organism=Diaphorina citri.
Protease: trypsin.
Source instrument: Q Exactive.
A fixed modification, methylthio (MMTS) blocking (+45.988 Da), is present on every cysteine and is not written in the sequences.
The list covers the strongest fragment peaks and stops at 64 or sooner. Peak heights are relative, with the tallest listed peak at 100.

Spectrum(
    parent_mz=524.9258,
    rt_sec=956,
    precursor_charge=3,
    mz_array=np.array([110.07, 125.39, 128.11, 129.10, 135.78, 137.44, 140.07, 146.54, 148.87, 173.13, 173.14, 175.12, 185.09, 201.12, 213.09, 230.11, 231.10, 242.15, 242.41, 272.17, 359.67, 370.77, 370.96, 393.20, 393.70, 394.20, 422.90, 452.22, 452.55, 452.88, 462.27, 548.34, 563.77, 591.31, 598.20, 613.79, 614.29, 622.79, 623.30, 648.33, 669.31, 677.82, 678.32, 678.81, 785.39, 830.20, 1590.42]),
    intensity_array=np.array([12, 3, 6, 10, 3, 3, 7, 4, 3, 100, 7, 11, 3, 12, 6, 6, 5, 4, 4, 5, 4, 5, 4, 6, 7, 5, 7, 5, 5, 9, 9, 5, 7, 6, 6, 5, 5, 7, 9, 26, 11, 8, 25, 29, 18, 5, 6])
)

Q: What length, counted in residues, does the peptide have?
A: It has 14 residues.

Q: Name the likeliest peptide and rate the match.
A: SIQTETQHGESLSR (near certain)

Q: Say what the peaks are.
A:
a2 173.13
y6 648.33
y7 785.39
imm. H 110.07
b2 201.12
y1 175.12
y11++ 13C 623.30
y4 462.27
y12-H2O++ 677.82
y11++ 622.79
y5 591.31
internal QT 230.11
y7++ 393.20
internal TE-H2O 213.09
y11-NH3++ 614.29
y11-H2O++ 613.79
internal TE 231.10
internal IQ 242.15

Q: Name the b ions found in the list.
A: b2.

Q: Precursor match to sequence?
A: The computed m/z is 524.9253; the error is therefore +1.0 ppm.

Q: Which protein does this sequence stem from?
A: LOW QUALITY PROTEIN: titin (LOC103524768, A0A3Q0IN52), residues 1673 to 1686.

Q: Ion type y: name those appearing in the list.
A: y1, y4, y5, y6, y7 and y11.